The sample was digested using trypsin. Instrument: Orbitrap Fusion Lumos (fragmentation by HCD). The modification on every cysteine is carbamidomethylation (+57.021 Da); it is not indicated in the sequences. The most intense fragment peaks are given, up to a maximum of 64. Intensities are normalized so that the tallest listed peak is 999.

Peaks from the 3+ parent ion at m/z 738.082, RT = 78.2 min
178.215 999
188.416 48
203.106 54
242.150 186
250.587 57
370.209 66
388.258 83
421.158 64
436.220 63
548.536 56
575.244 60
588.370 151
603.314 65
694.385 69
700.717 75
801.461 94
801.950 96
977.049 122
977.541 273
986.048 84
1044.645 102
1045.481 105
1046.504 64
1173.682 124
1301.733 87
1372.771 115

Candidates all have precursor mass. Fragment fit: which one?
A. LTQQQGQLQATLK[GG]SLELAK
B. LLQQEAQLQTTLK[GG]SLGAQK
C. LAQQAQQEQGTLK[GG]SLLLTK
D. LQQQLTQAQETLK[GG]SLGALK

Answer: D
Matched ions (b and y): 0 for A, 0 for B, 0 for C and 10 for D.

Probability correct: 99%
Assignments: 242.150 b2+, 370.209 b3+, 388.258 y4+, 588.370 y6+, 694.385 b6-H2O+, 801.461 y14++, 977.049 y17-H2O++, 977.541 y17-NH3++, 986.048 y17++, 1044.645 y9+, 1173.682 y10+, 1301.733 y11+, 1372.771 y12+